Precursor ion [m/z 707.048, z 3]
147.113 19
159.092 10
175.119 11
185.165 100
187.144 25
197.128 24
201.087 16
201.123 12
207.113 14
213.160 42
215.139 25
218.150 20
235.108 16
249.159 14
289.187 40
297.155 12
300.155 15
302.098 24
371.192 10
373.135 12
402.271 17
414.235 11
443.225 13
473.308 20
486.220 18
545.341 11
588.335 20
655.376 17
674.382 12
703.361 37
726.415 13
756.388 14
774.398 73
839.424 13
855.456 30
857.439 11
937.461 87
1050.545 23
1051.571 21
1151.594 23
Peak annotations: 147.113: y1, 218.150: y2, 289.187: y3, 402.271: y4, 473.308: y5, 588.335: y6, 703.361: y7, 774.398: y8, 937.461: y9, 1050.545: y10, 1151.594: y11, 213.160: b2, 414.235: b5, 655.376: b7, 726.415: b8, 855.456: b9, 201.123: y2-NH3, 756.388: y8-H2O, 1051.571: b11-H2O, 185.165: a2, 187.144: int(IT-CO), 197.128: int(IT-H2O), 201.087: int(AE), 207.113: int(YA-CO), 215.139: int(IT), 235.108: int(YA), 300.155: int(DAL), 302.098: int(ADD), 371.192: int(DALA), 373.135: int(ADDA)
Proposed peptide: VIGGSLQAEITLYADDALAAK, high, 99%
Modifications: none
Bond coverage: 16 of 20
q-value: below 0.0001
Source protein: Isoleucine--tRNA ligase (ileS, B6EMY6)
Location: 846-866
Organism: Aliivibrio salmonicida
Order not fixed by the main ion series: V1-I2, G3-S5, L6-Q7

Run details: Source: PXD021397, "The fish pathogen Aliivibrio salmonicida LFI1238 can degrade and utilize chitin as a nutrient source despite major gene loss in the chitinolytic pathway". organism=Aliivibrio salmonicida LFI1238. The sample: strain: LFI1238; medium: minimal medium with 1% beta-chitin as sole carbon source; time: mid-exponential phase. The digestion used trypsin. The fragmentation method was HCD, and the measurements were made on Q Exactive.